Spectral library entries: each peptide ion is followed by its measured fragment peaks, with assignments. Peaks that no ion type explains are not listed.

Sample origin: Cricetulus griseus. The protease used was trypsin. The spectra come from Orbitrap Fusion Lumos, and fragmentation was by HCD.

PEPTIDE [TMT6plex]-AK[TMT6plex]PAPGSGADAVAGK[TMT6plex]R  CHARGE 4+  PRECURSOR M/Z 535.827
175.12	19	y(1)
230.17	80	tag ion
273.21	11	a(1)
301.21	18	b(1)
329.74	40	b(2)(2+)
378.26	7	b(3)(2+)
413.78	51	b(4)(2+)
415.77	100	y(6)(2+)
485.20	13	int(PGSGAD)
490.82	12	b(6)(2+)
562.85	18	b(8)(2+)
572.37	12	y(3)-NH3
580.83	8	y(10)(2+)
598.37	7	b(9)(2+)
609.35	16	y(11)(2+)
614.03	10	y(15)(3+)
643.41	27	y(4)-NH3
655.88	78	b(10)(2+)
657.87	78	y(12)(2+)
658.47	11	b(2)
660.44	12	y(4)
691.40	23	b(11)(2+)
693.39	8	y(13)(2+)
741.92	27	y(14)(2+)
826.56	9	b(4)
830.54	10	y(6)
1314.74	14	y(12)
1482.83	7	y(14)
Conf.: firm

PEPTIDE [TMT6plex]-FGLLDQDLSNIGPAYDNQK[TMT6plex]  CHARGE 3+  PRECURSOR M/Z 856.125
120.08	13	imm(F)
136.08	13	imm(Y)
141.10	7	int(PA-CO)
155.08	10	int(GP)
169.10	10	int(PA)
201.12	11	int(LS)
202.08	7	int(SN)
226.12	12	int(GPA)
229.12	8	int(LD)
230.17	100	tag ion
244.09	16	int(DQ)
359.12	11	int(DQD)
376.28	47	y(1)
377.24	10	b(1)
434.26	14	b(2)
447.19	6	int(PAYD)
487.31	6	y(2)-NH3
504.34	19	y(2)
519.35	12	a(3)
547.35	55	b(3)
601.35	6	y(3)-NH3
618.38	41	y(3)
660.43	57	b(4)
733.40	32	y(4)
775.46	64	b(5)
896.47	29	y(5)
903.51	16	b(6)
967.51	10	y(6)
1001.52	6	b(7)-NH3
1018.54	97	b(7)
1064.56	27	y(7)
1121.58	40	y(8)
1131.63	13	b(8)
1200.65	10	b(9)-H2O
1218.66	8	b(9)
1332.70	22	b(10)
Conf.: firm

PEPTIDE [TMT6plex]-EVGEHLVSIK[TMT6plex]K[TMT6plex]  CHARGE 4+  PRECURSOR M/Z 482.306
223.16	5	int(HL-CO)
230.17	30	tag ion
251.15	4	int(HL)
331.22	4	a(1)
359.21	13	b(1)
367.27	5	y(2)(2+)
376.28	15	y(1)
382.20	3	b(5)-H2O(2+)
391.21	38	b(5)(2+)
423.81	6	y(3)(2+)
430.29	3	a(2)
447.75	3	b(6)(2+)
458.28	10	b(2)
467.33	43	y(4)(2+)
487.31	2	a(3)
507.86	2	y(5)-H2O(2+)
515.30	21	b(3)
516.86	56	y(5)(2+)
558.38	2	int(SIK[TMT6plex])
573.41	29	y(6)(2+)
616.35	27	a(4)
641.93	2	y(7)(2+)
644.35	100	b(4)
657.45	2	int(VSIK[TMT6plex])
733.53	2	y(2)
753.41	5	a(5)
781.40	10	b(5)
933.65	3	y(4)
Conf.: firm

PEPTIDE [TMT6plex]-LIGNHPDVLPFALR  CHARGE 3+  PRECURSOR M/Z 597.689
120.08	7	imm(F)
158.09	5	y(1)-NH3
175.12	29	y(1)
185.09	9	int(PD-CO)
213.09	51	int(PD)
217.13	7	int(PF-CO)
230.17	38	tag ion
245.13	11	int(PF)
271.18	5	y(2)-NH3
288.20	3	y(2)
312.16	34	int(PDV)
315.26	13	a(1)
316.17	21	int(PFA)
342.21	6	y(3)-NH3
343.26	33	b(1)
359.24	4	y(3)
374.22	3	b(5)-NH3(2+)
382.74	12	b(5)(2+)
425.24	3	int(PDVL)
428.34	5	a(2)
429.25	7	int(LPFA)
456.34	24	b(2)
480.26	10	b(7)-NH3(2+)
488.78	28	b(7)(2+)
506.31	6	y(4)
513.36	30	b(3)
538.31	8	b(8)(2+)
586.34	16	y(5)-NH3
594.85	4	b(9)(2+)
599.41	34	a(4)
603.36	80	y(5)
627.40	100	b(4)
699.42	3	y(6)-NH3
716.45	25	y(6)
736.47	27	a(5)
747.44	10	b(5)-NH3
764.46	20	b(5)
815.51	40	y(7)
930.54	30	y(8)
1027.59	50	y(9)
Conf.: firm

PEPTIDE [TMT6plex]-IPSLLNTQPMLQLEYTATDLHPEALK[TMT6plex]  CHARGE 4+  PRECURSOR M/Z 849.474
136.08	4	imm(Y)
198.09	7	int(NT-H2O)
201.11	15	int(PM-CO)
216.10	6	int(NT)
228.13	4	int(LN)
229.10	21	int(PM)
230.11	5	int(TQ)
230.17	20	tag ion
242.15	9	int(LQ)
243.13	3	int(LE)
251.15	3	int(LH)
315.26	10	a(1)
342.19	9	int(PML)
343.25	31	b(1)
371.19	3	int(QLE)
376.28	17	y(1)
462.28	3	y(6)(2+)
470.24	12	int(QPML)
489.36	8	y(2)
509.33	4	b(3)-H2O
527.34	13	b(3)
560.40	14	y(3)
583.33	3	int(PMLQL)
612.43	9	a(4)
622.41	4	b(4)-H2O
640.42	48	b(4)
689.44	8	y(4)
712.37	3	int(PMLQLE)
725.51	3	a(5)
753.51	34	b(5)
786.49	100	y(5)
794.43	4	y(12)(2+)
794.93	5	y(12)(2+)+i
867.55	18	b(6)
905.54	4	y(6)-H2O
915.50	3	y(14)(2+)
916.00	5	y(14)(2+)+i
923.55	11	y(6)
950.59	5	b(7)-H2O
968.60	8	b(7)
1036.64	7	y(7)
1068.66	4	a(8)
1078.65	4	b(8)-H2O
1096.66	19	b(8)
1151.66	4	y(8)
1252.71	4	y(9)
1323.75	4	y(10)
1324.75	5	b(10)
1424.79	4	y(11)
Conf.: firm